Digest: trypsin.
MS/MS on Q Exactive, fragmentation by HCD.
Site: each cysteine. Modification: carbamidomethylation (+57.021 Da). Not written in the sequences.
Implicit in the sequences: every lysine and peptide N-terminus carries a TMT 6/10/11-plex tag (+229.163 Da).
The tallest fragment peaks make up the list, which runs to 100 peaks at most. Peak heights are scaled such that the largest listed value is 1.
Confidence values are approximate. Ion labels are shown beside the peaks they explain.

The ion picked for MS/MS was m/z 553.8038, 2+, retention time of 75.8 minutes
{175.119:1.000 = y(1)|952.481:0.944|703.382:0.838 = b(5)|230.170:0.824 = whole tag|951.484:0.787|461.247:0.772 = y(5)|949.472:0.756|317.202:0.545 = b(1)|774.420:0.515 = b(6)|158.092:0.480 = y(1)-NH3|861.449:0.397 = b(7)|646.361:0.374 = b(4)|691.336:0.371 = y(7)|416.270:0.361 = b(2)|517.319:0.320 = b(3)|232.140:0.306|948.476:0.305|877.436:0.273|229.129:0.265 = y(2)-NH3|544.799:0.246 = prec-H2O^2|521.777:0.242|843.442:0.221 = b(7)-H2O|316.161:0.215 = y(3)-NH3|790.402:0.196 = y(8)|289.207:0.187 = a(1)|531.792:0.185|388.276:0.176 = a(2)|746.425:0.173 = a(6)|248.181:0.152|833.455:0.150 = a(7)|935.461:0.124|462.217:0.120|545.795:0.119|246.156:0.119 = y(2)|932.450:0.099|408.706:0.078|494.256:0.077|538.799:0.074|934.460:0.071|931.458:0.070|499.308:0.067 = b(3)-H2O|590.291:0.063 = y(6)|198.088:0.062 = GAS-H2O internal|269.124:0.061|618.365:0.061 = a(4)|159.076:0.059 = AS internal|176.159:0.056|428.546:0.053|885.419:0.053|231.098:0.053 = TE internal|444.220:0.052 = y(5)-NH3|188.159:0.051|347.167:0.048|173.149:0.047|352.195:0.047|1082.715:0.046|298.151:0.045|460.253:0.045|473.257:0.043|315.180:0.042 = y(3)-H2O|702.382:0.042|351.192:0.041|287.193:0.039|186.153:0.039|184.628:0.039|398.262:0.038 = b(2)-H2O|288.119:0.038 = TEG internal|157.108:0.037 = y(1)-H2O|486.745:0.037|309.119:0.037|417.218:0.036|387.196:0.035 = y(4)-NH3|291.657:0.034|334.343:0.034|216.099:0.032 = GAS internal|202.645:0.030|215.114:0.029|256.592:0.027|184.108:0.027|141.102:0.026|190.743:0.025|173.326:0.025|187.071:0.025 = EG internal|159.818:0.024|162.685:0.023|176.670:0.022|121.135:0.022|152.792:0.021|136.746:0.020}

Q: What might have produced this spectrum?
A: SVTEGASAR [0.99]

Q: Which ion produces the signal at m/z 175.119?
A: The ion y(1) gives the peak at m/z 175.119; it corresponds to the last residue (R), charge 1+.

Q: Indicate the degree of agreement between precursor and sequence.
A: Calculated m/z 553.8038 implies an error of 0.0 ppm.

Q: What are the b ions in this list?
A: b1, b2, b3, b4, b5, b6 and b7.